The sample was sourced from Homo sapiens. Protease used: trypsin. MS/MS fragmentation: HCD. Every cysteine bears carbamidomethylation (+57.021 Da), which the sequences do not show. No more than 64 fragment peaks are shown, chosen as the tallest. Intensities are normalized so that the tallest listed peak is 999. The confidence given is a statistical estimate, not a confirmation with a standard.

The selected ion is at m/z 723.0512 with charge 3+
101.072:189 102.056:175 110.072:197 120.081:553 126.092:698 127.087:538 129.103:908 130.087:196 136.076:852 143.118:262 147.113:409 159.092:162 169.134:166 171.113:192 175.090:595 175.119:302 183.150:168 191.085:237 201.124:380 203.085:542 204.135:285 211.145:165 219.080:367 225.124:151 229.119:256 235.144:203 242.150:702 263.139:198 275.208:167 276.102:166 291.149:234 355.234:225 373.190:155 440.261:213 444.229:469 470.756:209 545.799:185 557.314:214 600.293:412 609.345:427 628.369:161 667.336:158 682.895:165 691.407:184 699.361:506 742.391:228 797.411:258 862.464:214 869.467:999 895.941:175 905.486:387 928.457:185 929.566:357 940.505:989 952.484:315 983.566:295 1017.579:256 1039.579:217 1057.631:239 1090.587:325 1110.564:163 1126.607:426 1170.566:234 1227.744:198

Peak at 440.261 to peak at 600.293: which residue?
The gap equals 160.032 and corresponds to cysteine (C) with carbamidomethylation, which has a residue mass of 160.031.

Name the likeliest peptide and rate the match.
[+42.0106]-AMAKLQGEGLSVAGIVCHVGK
P(correct): 98%

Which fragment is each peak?
| m/z | ion |
|---|---|
| 101.072 | imm. Q |
| 102.056 | imm. E |
| 110.072 | imm. H |
| 129.103 | y1-H2O |
| 130.087 | y1-NH3 |
| 147.113 | y1 |
| 204.135 | y2 |
| 242.150 | AGI internal |
| 373.190 | IVC internal |
| 440.261 | y4 |
| 444.229 | b4 |
| 470.756 | y9++ |
| 557.314 | b5 |
| 600.293 | y5 |
| 699.361 | y6 |
| 742.391 | b7 |
| 797.411 | y16-NH3++ |
| 862.464 | y17++ |
| 869.467 | y8 |
| 928.457 | b9 |
| 940.505 | y9 |
| 1039.579 | y10 |
| 1110.564 | b11-H2O |
| 1126.607 | y11 |

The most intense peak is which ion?
m/z 869.467: y8, the last 8 residues (GIVCHVGK), charge 1+.

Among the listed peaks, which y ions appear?
y1, y2, y4, y5, y6, y8, y9, y10, y11 and y17.

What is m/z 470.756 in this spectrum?
The peak at m/z 470.756 comes from y9++, that is, the last 9 residues (AGIVCHVGK), charge 2+.

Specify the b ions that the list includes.
b4, b5, b7 and b9.